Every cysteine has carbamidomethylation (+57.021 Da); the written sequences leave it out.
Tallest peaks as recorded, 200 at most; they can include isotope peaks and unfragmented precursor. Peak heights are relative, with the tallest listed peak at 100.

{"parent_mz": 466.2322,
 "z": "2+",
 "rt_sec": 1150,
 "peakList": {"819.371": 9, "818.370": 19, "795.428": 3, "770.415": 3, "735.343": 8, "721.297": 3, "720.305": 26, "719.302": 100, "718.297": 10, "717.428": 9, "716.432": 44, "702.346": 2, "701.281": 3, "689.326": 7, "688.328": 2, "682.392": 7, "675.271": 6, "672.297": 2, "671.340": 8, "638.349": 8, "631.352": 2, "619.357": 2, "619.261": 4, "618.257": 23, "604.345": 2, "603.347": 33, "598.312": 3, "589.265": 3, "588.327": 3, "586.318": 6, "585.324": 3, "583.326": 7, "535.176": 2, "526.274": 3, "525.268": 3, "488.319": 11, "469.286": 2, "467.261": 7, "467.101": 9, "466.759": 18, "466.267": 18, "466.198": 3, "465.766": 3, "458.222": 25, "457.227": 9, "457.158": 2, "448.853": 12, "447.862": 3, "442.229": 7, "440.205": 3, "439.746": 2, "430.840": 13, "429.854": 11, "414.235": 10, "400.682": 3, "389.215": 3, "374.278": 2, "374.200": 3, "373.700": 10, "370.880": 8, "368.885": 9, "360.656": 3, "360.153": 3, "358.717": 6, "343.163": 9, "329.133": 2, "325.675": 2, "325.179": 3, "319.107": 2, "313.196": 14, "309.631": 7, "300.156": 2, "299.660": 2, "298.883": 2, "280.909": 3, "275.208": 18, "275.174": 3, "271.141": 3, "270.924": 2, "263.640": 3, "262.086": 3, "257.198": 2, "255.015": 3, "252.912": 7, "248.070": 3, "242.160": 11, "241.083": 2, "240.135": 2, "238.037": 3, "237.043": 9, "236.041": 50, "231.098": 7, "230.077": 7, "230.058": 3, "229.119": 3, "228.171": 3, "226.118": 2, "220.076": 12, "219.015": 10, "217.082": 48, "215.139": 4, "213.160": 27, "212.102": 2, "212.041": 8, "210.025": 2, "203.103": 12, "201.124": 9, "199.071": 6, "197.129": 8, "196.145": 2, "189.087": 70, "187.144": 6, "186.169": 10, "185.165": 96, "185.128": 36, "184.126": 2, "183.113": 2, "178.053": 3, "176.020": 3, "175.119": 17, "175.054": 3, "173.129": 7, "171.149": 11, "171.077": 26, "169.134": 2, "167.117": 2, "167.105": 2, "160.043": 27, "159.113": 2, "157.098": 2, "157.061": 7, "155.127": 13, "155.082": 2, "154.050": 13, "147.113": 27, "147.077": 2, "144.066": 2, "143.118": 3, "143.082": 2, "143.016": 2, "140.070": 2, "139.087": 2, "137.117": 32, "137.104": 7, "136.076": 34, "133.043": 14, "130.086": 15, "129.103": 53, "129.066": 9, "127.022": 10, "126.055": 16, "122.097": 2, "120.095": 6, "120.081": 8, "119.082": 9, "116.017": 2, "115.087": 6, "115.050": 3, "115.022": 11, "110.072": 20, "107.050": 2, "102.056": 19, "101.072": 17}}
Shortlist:
1) IVTCGTDR(+10) (0.98)
Modifications: a heavy SILAC label on R8
Matched intensity: 25%
Cleavages seen: 6 of 7
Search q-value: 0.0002
Observed mass: 930.450 Da
Fragment annotation:
- y_1, 185.128
- y_2, 300.156
- y_4, 458.222
- y_5, 618.257
- y_5++, 309.631
- y_6, 719.302
- y_6++, 360.153
- y_7, 818.370
- b_2, 213.160
- y_1-H2O, 167.117
- y_6-H2O, 701.281
- y_7-H2O++, 400.682
- a_2, 185.165
- p-H2O++, 457.227
- internal TCG, 319.107
- imm C(cam), 133.043
- a_2 M+1, 186.169
- y_5 M+1, 619.261
- y_6 M+1, 720.305
- y_7 M+1, 819.371

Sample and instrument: The sample: organism: Homo sapiens; hepatitis C virus; strain: Huh7.5; material: cell lysate streptavidin pull-down; extract: biotinylated proteins, streptavidin enrichment, in-gel trypsin digest. Digested with trypsin. Tandem mass spectra were obtained on Q Exactive by means of HCD fragmentation.